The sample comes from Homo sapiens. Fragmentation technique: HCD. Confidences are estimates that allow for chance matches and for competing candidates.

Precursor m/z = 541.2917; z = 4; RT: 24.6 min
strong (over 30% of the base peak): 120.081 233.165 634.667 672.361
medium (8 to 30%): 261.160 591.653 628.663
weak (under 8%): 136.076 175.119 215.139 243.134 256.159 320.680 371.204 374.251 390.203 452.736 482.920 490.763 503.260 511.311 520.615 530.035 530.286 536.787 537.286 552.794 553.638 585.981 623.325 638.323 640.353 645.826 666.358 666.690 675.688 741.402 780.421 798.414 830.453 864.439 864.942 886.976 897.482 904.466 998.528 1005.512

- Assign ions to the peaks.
  175.12 (y1 +R) | 374.25 (y3 +AK) | 511.31 (y4 +H) | 256.16 (y4(2+)) | 640.35 (y5 +E) | 320.68 (y5(2+)) | 741.40 (y6 +T) | 371.20 (y6(2+)) | 904.47 (y7 +Y) | 452.74 (y7(2+)) | 1005.51 (y8 +T) | 503.26 (y8(2+)) | 552.79 (y9(2+) +V) | 645.83 (y11(2+) +DA) | 482.92 (y12(3+) +R) | 780.42 (y13(2+) +I) | 520.62 (y13(3+)) | 553.64 (y14(3+) +V) | 886.98 (y15(2+) +N) | 591.65 (y15(3+)) | 634.67 (y16(3+) +E) | 672.36 (y17(3+) +L) | 261.16 (b2 +FL) | 390.20 (b3 +E) | 623.33 (y5-17) | 233.17 (a2) | 536.79 (prec-18(4+)) | 215.14 (LE-28 internal) | 243.13 (LE internal) | 120.08 (imm. F) | 136.08 (imm. Y)

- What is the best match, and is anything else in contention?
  {"FLENVIRDAVTYTEHAKR": "confident"}

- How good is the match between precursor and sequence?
  Calc. m/z 541.2893, error +4.5 ppm.

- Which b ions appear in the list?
  b2 and b3.

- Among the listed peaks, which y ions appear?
  y1, y3, y4, y5, y6, y7, y8, y9, y11, y12, y13, y14, y15, y16 and y17.